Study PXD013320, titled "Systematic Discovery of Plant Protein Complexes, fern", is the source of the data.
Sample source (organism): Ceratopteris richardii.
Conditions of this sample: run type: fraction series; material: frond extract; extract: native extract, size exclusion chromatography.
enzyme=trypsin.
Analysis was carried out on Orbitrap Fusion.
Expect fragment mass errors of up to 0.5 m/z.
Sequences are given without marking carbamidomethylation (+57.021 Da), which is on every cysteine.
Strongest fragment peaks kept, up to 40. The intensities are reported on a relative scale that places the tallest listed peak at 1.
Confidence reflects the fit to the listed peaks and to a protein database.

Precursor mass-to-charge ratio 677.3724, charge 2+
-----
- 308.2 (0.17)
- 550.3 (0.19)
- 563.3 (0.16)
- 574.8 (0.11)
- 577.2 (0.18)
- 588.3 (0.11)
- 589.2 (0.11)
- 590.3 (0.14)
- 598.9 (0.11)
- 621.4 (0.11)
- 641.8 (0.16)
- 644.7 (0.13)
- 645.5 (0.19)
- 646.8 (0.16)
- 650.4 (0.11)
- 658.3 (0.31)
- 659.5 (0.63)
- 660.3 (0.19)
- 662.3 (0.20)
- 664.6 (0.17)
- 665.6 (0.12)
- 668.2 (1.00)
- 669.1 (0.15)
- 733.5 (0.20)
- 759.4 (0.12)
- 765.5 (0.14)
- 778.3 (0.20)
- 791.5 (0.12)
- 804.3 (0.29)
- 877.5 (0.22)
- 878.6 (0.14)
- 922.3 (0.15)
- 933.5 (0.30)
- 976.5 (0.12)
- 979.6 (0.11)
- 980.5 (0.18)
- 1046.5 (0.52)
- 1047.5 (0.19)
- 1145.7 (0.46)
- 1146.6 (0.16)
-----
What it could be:
#1 AHVLEAAVSSLEK [confident]
Chemical formula: C59H100N16O20
Bonds covered: 7 of 12
Taxon: Ceratopteris richardii
Observed mass: 1352.730 Da
Order taken from the database: A1-H2, S9-K13
Fragment matches: 668.2 = prec-H2O++ | 1046.5 = y10 | 1145.7 = y11 | 933.5 = y9 | 804.3 = y8 | 733.5 = y7 | 662.3 = y6 | 1047.5 = y10 13C | 550.3 = b5 | 308.2 = b3 | 563.3 = y5 | 1146.6 = y11 13C | 791.5 = b8 | 621.4 = b6